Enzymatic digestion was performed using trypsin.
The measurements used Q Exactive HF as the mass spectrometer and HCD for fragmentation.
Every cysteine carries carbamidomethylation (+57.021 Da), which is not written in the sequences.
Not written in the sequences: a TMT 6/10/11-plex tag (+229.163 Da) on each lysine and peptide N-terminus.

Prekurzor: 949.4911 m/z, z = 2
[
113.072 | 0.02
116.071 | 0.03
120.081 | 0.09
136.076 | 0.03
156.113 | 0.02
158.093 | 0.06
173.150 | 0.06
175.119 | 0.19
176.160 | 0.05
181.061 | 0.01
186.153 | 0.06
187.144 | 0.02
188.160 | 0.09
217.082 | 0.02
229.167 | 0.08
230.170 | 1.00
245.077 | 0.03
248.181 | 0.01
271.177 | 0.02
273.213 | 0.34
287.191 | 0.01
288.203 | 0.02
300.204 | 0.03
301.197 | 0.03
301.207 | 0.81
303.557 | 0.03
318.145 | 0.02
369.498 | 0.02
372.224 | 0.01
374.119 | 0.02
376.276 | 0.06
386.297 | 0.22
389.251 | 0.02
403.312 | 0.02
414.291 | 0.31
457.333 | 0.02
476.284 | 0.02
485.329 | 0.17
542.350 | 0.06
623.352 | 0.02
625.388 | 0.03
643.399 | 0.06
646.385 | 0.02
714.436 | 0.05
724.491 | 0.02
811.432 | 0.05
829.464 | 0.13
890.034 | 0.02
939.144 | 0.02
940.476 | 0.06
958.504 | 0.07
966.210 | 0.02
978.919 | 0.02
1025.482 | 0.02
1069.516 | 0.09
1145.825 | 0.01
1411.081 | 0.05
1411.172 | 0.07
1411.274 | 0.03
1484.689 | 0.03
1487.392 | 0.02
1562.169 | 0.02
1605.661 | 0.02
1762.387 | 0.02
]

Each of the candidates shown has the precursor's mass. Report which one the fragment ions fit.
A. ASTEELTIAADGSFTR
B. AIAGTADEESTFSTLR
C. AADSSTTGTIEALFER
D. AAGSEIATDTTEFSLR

It is B, AIAGTADEESTFSTLR.

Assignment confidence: very strong, 99%
Marked peaks: 230.17 is tag ion | 301.21 is b1 | 273.21 is a1 | 414.29 is b2 | 386.30 is a2 | 175.12 is y1 | 485.33 is b3 | 829.46 is b7 | 120.08 is F immonium | 1069.52 is y9 | 958.50 is b8 | 542.35 is b4 | 643.40 is b5 | 158.09 is y1-NH3 | 940.48 is y8 | 714.44 is b6 | 811.43 is y7 | 625.39 is b5-H2O | 245.08 is internal DE | 1484.69 is y14 | 389.25 is y3 | 476.28 is y4 | 288.20 is y2 | 217.08 is internal ES | 457.33 is a3 | 374.12 is internal DEE | 271.18 is y2-NH3 | 623.35 is y5 | 372.22 is y3-NH3